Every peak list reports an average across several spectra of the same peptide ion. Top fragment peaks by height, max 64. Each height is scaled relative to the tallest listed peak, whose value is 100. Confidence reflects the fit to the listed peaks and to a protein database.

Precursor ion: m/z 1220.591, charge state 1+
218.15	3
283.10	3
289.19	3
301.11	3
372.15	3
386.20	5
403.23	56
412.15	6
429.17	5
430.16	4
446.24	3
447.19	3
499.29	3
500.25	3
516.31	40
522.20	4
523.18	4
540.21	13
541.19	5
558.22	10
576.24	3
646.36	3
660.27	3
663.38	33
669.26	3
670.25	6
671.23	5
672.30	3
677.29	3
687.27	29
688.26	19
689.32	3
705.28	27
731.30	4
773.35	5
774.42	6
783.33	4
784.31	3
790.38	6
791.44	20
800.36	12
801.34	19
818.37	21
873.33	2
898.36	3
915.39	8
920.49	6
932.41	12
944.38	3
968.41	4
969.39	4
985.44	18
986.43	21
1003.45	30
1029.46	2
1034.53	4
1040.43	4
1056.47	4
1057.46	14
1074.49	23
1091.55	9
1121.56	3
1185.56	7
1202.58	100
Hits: {"EGNEQFINAAK": "99%"}
Modified residues: none
Molecular formula: C52H81N15O19
Stretches of unproven order: none
Ions assigned:
218.15	3 y2
283.10	3 ?
289.19	3 y3
301.11	3 b3
372.15	3 internal-NEQ
386.20	5 ?
403.23	56 y4
412.15	6 ?
429.17	5 internal-GNEQ
430.16	4 b4
446.24	3 internal-FINA
447.19	3 ?
499.29	3 y5-NH3
500.25	3 ?
516.31	40 y5
522.20	4 ?
523.18	4 ?
540.21	13 b5-H2O
541.19	5 b5-NH3
558.22	10 b5
576.24	3 ?
646.36	3 y6-NH3
660.27	3 ?
663.38	33 y6
669.26	3 ?
670.25	6 ?
671.23	5 ?
672.30	3 ?
677.29	3 a6
687.27	29 b6-H2O
688.26	19 b6-NH3
689.32	3 ?
705.28	27 b6
731.30	4 ?
773.35	5 ?
774.42	6 y7-NH3
783.33	4 ?
784.31	3 ?
790.38	6 a7
791.44	20 y7
800.36	12 b7-H2O
801.34	19 b7-NH3
818.37	21 b7
873.33	2 ?
898.36	3 ?
915.39	8 b8-NH3
920.49	6 y8
932.41	12 b8
944.38	3 ?
968.41	4 ?
969.39	4 ?
985.44	18 b9-H2O
986.43	21 b9-NH3
1003.45	30 b9
1029.46	2 ?
1034.53	4 y9
1040.43	4 ?
1056.47	4 b10-H2O
1057.46	14 b10-NH3
1074.49	23 b10
1091.55	9 y10
1121.56	3 ?
1185.56	7 ?
1202.58	100 parent-H2O

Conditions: Source organism: Homo sapiens. Fragment ions were generated by HCD.